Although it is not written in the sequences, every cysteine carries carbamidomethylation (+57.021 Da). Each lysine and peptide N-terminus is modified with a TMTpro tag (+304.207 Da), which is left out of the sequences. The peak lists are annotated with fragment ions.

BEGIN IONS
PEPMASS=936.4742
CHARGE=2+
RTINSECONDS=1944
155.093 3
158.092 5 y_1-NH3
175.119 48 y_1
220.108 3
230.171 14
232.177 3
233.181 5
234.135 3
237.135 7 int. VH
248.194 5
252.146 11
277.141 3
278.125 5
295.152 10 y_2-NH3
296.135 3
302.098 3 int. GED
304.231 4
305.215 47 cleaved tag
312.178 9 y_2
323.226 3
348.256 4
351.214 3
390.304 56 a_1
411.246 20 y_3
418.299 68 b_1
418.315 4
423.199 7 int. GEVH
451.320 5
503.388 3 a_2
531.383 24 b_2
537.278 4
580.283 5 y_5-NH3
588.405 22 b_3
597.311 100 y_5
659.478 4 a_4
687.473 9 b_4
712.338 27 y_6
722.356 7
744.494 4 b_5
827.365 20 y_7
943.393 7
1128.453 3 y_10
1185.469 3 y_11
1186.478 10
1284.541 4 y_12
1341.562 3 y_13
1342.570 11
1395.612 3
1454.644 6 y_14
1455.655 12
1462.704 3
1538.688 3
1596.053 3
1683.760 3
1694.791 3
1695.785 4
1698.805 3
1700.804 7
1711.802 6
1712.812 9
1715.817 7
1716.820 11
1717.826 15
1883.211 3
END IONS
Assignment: ILGVGGEDDDGEVHR
Confidence: very high, 99%
Other contenders: none found
Modifications: only the fixed ones; Elemental formula: C72[13C]7H127N21[15N]2O29; Theoretical neutral mass: 1870.9346 Da; Intensity explained: 71%; Protein match: Tumor protein p53-inducible protein 11 (Tp53i11, B3DMA0); Position in protein: 27-41; Protein's organism: Rattus norvegicus; Precursor neutral mass: 1870.934 Da; Order not fixed by the main ion series: G6-D8, G11-E12

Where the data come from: Species: Rattus norvegicus. The digest was prepared with trypsin. The measurements used Orbitrap Fusion as the mass spectrometer and HCD for fragmentation.